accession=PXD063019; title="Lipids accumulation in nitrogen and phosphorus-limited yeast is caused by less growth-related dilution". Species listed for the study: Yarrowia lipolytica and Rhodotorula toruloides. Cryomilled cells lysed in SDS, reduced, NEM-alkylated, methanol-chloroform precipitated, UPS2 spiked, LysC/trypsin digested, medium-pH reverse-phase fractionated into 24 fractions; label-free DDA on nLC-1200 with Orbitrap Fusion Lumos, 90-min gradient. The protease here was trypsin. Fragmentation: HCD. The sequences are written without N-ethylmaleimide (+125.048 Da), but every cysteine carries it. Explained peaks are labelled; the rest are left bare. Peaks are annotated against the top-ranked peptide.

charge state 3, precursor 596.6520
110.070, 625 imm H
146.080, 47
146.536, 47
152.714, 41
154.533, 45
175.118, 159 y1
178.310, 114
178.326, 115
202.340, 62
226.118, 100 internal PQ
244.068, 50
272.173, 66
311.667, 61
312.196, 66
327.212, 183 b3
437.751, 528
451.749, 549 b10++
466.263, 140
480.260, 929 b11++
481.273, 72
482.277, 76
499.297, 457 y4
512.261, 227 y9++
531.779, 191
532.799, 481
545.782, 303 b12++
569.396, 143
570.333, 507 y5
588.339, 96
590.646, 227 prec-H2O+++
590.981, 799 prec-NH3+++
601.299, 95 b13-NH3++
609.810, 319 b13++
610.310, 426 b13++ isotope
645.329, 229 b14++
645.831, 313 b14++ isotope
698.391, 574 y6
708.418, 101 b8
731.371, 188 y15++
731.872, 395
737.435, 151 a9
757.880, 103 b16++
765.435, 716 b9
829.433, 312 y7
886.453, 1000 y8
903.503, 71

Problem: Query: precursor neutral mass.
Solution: The neutral mass is 1786.934 Da, from (m/z − 1.00728) × 3.

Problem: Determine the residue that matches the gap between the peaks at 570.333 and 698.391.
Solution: Gap of 128.058 observed, consistent with residue mass 128.059 for glutamine (Q).

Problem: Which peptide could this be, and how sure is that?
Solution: VARPAGVGGHGMQAPQVR (confidence 0.99)

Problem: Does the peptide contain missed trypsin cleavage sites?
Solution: No, none.

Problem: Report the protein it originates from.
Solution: RNA helicase (FGENESH: predicted gene_18.30, A0A0K3CR90, Rhodotorula toruloides), residues 436 to 453.